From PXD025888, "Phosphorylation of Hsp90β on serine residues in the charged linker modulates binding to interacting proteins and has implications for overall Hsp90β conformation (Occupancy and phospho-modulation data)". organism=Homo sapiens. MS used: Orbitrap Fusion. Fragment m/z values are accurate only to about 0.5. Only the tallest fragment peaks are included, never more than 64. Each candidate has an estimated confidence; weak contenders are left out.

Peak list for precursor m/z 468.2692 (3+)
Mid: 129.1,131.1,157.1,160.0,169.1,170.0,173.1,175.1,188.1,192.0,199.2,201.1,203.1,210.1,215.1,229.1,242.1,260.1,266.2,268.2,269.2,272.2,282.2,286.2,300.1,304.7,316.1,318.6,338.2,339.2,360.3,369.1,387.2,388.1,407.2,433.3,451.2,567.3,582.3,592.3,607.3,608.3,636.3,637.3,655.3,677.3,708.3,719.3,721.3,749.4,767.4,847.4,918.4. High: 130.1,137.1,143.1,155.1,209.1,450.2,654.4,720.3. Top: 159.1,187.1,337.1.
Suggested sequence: AHQLWLSVEALK[Label:13C(6)15N(2)]
Estimated confidence: very high
PTMs: a heavy SILAC label on K12
Chemical formula: C59[13C]6H103N15[15N]2O17
Calculated mass: 1401.7860 Da
Intensity explained: 44%
Bond coverage: 9 of 11
Taxon: Homo sapiens
Labelled peaks:
  159.1 imm. W
  337.1 b3
  450.2 b4
  209.1 b2
  654.4 y6
  155.1 y1
  137.1 y1-H2O
  339.2 y3
  268.2 y2
  636.3 b5
  567.3 y5
  655.3 y6 iso1
  767.4 y7
  433.3 b4-NH3
  169.1 b3²⁺
  637.3 b5 iso1
  749.4 b6